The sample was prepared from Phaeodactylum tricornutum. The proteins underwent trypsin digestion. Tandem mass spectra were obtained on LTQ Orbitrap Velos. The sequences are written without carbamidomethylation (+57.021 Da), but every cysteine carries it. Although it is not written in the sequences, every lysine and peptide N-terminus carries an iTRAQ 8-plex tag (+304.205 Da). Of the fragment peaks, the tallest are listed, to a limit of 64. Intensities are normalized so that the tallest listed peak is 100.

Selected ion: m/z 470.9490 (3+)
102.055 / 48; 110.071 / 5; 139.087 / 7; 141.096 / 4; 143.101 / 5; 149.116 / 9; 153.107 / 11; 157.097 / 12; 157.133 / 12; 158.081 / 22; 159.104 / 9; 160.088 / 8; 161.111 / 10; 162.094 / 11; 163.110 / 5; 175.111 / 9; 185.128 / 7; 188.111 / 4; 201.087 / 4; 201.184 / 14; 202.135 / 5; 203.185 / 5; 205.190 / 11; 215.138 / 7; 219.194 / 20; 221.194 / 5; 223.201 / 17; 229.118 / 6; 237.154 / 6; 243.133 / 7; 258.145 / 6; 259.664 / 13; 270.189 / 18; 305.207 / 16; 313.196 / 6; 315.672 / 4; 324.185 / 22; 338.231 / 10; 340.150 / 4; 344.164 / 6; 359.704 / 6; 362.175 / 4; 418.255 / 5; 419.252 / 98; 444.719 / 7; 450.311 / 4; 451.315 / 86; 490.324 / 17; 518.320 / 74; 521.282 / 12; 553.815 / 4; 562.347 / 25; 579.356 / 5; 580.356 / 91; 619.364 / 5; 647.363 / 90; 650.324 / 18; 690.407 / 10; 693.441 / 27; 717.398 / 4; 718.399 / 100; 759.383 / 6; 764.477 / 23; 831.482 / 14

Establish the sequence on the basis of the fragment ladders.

For the precursor at m/z 470.9490 in charge state 3+, the neutral mass is 1409.825 Da.

y series, C-terminal residue first, counted from water plus a proton (19.018):
y1 451.315: +432.297 = K(+304.21)
y2 580.356: +129.041 = E
y3 693.441: +113.085 = L/I
y4 764.477: +71.036 = A
Remaining mass between the last y ion and MH+: 646.36 = a stretch of undetermined residues

Here is the b series, read from the N-terminus and starting from a proton (1.007):
b1 419.252: +418.245 = N with the terminal +304.21
b2 518.320: +99.068 = V
b3 647.363: +129.043 = E
b4 718.399: +71.036 = A
b5 831.482: +113.083 = L/I
From the last b ion to the whole peptide (MH+ - H2O): 561.34 = a gap that fits E + K(+304.21) (order open)

Result: NVEALEK, 1409.834 Da (calculated). Telling L from I takes more than these masses.

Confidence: firm
What each peak is: Imm-E 102.06, int AL-CO 157.13, int AL 185.13, int EA 201.09, int LE-CO 215.14, int VE 229.12, int LE 243.13, b1 419.25, y1 451.32, a2 490.32, b2 518.32, y2-H2O 562.35, y2 580.36, a3 619.36, b3 647.36, a4 690.41, y3 693.44, b4 718.40, y4 764.48, b5 831.48